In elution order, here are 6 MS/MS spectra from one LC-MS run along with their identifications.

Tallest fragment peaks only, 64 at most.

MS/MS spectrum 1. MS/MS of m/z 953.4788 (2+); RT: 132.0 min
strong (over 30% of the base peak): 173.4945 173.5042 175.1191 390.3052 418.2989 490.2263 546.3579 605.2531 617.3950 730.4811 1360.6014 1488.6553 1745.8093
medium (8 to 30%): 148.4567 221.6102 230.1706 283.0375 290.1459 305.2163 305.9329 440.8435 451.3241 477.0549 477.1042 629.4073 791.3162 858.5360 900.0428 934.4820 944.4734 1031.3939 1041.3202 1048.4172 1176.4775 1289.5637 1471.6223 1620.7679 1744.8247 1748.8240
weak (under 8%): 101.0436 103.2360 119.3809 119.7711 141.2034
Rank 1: [TMTpro]-IQALQQQ[Deamidated]ADDAEDR, probability 85%; else [TMTpro]-IQALQQ[Deamidated]QADDAEDR, probability 15%
Same sequence; the site is what is uncertain.
Cleavages seen: 10 of 13
Annotation for the first candidate: 175.1191 -> y_1, 290.1459 -> y_2, 305.2163 -> intact tag, 390.3052 -> a_1, 418.2989 -> b_1, 490.2263 -> y_4, 546.3579 -> b_2, 605.2531 -> y_5, 617.3950 -> b_3, 730.4811 -> b_4, 791.3162 -> y_7, 858.5360 -> b_5, 944.4734 -> precursor-H2O 2+, 1031.3939 -> y_9-NH3, 1048.4172 -> y_9, 1176.4775 -> y_10, 1289.5637 -> y_11, 1360.6014 -> y_12, 1471.6223 -> y_13-NH3, 1488.6553 -> y_13

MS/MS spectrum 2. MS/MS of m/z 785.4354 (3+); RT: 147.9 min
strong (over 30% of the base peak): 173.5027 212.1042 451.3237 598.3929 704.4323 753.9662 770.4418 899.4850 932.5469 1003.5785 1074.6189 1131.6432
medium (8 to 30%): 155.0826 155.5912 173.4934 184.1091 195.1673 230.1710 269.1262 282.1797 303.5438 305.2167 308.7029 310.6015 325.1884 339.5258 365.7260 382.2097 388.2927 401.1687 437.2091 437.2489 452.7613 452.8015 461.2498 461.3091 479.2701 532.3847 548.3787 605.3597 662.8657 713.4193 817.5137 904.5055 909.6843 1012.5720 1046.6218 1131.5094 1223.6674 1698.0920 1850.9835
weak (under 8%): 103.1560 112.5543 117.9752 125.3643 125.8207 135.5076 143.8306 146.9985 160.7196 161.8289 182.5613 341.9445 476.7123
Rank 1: VK[TMTpro]GDLDAAGPNLEGDFK[TMTpro], probability 99%
Cleavages seen: 13 of 16
Annotation: 155.0826 -> internal GP, 184.1091 -> internal PN-CO, 212.1042 -> internal PN, 269.1262 -> internal GPN, 305.2167 -> intact tag, 325.1884 -> internal PNL, 382.2097 -> internal GPNL, 401.1687 -> internal GDLD, 451.3237 -> y_1, 532.3847 -> b_2, 598.3929 -> y_2, 605.3597 -> internal K[TMTpro]GD, 662.8657 -> b_11-H2O 2+, 704.4323 -> b_4, 713.4193 -> y_3, 770.4418 -> y_4, 817.5137 -> b_5, 899.4850 -> y_5, 932.5469 -> b_6, 1003.5785 -> b_7, 1012.5720 -> y_6, 1046.6218 -> a_8, 1074.6189 -> b_8, 1131.6432 -> b_9, 1223.6674 -> y_8

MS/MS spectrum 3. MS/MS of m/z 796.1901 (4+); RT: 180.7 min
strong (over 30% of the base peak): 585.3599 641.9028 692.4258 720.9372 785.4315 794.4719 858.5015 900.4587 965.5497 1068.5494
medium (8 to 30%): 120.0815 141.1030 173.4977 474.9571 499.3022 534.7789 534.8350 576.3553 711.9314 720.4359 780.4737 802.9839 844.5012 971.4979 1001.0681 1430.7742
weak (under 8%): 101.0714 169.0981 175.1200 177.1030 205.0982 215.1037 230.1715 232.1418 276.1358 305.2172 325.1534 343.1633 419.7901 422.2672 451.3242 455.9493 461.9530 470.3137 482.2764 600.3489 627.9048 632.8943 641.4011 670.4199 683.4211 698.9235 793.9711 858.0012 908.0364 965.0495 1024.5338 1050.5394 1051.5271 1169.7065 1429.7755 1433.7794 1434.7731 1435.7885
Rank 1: [TMTpro]-TK[TMTpro]TETITGFQVDAIPAN[Deamidated]GQTPVQR, probability 99%
Cleavages seen: 19 of 23
Annotation: 101.0714 -> imm Q, 120.0815 -> imm F, 141.1030 -> internal PA-CO, 169.0981 -> internal PA, 175.1200 -> y_1, 177.1030 -> internal GF-CO, 205.0982 -> internal GF, 215.1037 -> internal VD, 276.1358 -> internal FQ, 305.2172 -> intact tag, 343.1633 -> internal QVD, 419.7901 -> b_2 2+, 470.3137 -> b_3 2+, 482.2764 -> y_4-NH3, 499.3022 -> y_4, 534.7789 -> y_10 2+, 534.8350 -> b_4 2+, 576.3553 -> b_5-H2O 2+, 585.3599 -> b_5 2+, 600.3489 -> y_5, 632.8943 -> b_6-H2O 2+, 641.9028 -> b_6 2+, 683.4211 -> b_7-H2O 2+, 692.4258 -> b_7 2+, 711.9314 -> b_8-H2O 2+, 720.9372 -> b_8 2+, 785.4315 -> y_7, 794.4719 -> b_9 2+, 858.5015 -> b_10 2+, 900.4587 -> y_8, 908.0364 -> b_11 2+, 965.5497 -> b_12 2+, 971.4979 -> y_9, 1001.0681 -> b_13 2+, 1050.5394 -> y_10-H2O, 1051.5271 -> y_10-NH3, 1068.5494 -> y_10, 1169.7065 -> b_5

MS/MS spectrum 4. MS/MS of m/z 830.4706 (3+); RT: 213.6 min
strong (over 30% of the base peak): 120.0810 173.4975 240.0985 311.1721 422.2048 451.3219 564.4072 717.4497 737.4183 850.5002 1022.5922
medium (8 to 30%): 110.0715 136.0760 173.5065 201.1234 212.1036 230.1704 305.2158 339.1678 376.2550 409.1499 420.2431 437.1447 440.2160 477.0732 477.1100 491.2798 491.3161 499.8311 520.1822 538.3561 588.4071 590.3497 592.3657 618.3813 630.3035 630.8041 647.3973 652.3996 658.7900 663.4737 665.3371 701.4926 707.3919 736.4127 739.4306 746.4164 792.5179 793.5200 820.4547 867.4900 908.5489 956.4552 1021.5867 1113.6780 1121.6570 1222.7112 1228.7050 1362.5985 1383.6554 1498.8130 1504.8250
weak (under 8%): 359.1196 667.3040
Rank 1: [TMTpro]-DAVFIPAGWDN[Deamidated]DK[TMTpro]K[TMTpro], probability 99%
Cleavages seen: 10 of 13
Annotation: 120.0810 -> imm F, 305.2158 -> intact tag, 420.2431 -> b_1, 451.3219 -> y_1, 491.2798 -> b_2, 491.3161 -> y_3-NH3 2+, 499.8311 -> y_3 2+, 590.3497 -> b_3, 736.4127 -> y_7 2+, 737.4183 -> b_4, 820.4547 -> y_9 2+, 850.5002 -> b_5, 1113.6780 -> y_4, 1228.7050 -> y_5

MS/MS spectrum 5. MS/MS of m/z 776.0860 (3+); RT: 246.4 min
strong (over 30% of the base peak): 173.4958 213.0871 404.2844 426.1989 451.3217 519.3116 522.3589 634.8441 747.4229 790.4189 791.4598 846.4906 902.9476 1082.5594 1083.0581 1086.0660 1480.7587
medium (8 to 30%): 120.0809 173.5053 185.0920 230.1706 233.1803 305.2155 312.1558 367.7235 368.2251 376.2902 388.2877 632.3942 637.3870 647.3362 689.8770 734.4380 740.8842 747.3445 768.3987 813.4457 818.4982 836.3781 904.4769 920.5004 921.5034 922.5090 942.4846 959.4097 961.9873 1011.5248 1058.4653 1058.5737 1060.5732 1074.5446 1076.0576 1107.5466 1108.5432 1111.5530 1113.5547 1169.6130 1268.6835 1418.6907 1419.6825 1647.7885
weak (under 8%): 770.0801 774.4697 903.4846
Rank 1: [TMTpro]-VDIDVPDVNIEGPDAK[TMTpro] plus a sodium ion in place of a proton (+21.982 Da), site not determined, probability 90%
Annotation: 185.0920 -> internal PD-CO, 213.0871 -> internal PD, 305.2155 -> intact tag, 312.1558 -> internal DVP, 367.7235 -> y_4 2+, 376.2902 -> a_1, 404.2844 -> b_1, 426.1989 -> internal PDVN, 451.3217 -> y_1, 519.3116 -> b_2, 522.3589 -> y_2, 632.3942 -> b_3, 634.8441 -> y_9 2+, 637.3870 -> y_3, 734.4380 -> y_4, 740.8842 -> y_11 2+, 747.4229 -> b_4, 770.0801 -> precursor-H2O 3+, 790.4189 -> y_12 2+, 791.4598 -> y_5, 818.4982 -> a_5, 846.4906 -> b_5, 904.4769 -> y_14 2+, 942.4846 -> y_6, 961.9873 -> y_15 2+, 1058.5737 -> b_7, 1169.6130 -> y_8, 1268.6835 -> y_9, 1480.7587 -> y_11

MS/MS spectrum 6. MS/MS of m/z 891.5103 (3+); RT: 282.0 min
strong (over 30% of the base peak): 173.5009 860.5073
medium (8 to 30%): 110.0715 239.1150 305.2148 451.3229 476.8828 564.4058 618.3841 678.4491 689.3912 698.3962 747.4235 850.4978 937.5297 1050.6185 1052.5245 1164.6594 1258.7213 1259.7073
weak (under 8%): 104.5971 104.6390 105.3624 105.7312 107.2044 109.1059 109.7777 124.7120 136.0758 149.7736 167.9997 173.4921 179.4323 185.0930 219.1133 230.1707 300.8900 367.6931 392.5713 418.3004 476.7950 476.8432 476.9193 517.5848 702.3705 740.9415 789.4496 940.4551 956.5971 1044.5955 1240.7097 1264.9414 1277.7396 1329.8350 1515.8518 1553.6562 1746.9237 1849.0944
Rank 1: [TMTpro]-LAEELPSLTHLNLSGN[Deamidated]NLK[TMTpro], probability 98%
Cleavages seen: 15 of 18
Annotation: 110.0715 -> imm H, 185.0930 -> internal PS, 239.1150 -> internal TH, 305.2148 -> intact tag, 418.3004 -> b_1, 451.3229 -> y_1, 564.4058 -> y_2, 618.3841 -> b_3, 678.4491 -> y_3, 689.3912 -> b_10-H2O 2+, 698.3962 -> b_10 2+, 747.4235 -> b_4, 850.4978 -> y_5, 860.5073 -> b_5, 937.5297 -> y_6, 1044.5955 -> b_7, 1050.6185 -> y_7, 1164.6594 -> y_8, 1240.7097 -> b_9-H2O, 1258.7213 -> b_9, 1277.7396 -> y_9, 1515.8518 -> y_11

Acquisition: Species: Mus musculus. Proteolysis was carried out with trypsin. Fragment spectra were generated by HCD and measured on Orbitrap Fusion.